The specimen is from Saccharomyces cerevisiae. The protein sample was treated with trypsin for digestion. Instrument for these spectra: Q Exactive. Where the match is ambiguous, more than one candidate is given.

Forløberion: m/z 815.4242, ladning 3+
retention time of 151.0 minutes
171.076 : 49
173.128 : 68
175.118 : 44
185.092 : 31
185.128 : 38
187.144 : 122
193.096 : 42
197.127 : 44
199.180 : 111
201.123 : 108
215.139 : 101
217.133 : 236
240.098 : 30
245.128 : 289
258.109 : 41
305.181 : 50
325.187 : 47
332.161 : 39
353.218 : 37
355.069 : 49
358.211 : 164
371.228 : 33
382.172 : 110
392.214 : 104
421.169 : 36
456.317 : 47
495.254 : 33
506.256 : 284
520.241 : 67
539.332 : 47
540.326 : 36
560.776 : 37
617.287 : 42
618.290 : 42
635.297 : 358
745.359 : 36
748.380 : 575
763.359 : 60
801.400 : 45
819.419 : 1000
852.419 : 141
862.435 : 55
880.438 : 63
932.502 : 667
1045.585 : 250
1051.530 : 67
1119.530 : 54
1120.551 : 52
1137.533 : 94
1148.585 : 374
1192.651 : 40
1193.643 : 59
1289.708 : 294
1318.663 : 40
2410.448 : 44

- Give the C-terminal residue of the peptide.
  It is lysine (K).

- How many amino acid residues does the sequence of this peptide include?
  Residues: 23.

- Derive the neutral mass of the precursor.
  2443.251 Da; that is (m/z − 1.00728) times 3.

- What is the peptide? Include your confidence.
  LTQSTSYVSTSPFIIAIENSGTK
ID confidence: almost certain

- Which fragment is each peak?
  185.092 [internal SP], 185.128 [internal IA], 187.144 [a(2)], 197.127 [b(2)-H2O], 215.139 [b(2)], 217.133 [internal PF-CO], 245.128 [internal PF], 305.181 [y(3)], 325.187 [b(3)-H2O], 332.161 [internal SPF], 358.211 [internal PFI], 392.214 [y(4)], 506.256 [y(5)], 617.287 [y(6)-H2O], 635.297 [y(6)], 748.380 [y(7)], 763.359 [b(7)-H2O], 801.400 [y(8)-H2O], 819.419 [y(8)], 862.435 [b(8)-H2O], 880.438 [b(8)], 932.502 [y(9)], 1045.585 [y(10)], 1051.530 [y(20)++], 1137.533 [b(11)-H2O], 1192.651 [y(11)], 1289.708 [y(12)]

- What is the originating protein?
  Arginine permease CAN1 (CAN1, P04817), residues 350 to 372.

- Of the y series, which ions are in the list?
  y3, y4, y5, y6, y7, y8, y9, y10, y11, y12 and y20.

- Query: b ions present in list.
  b2 and b8.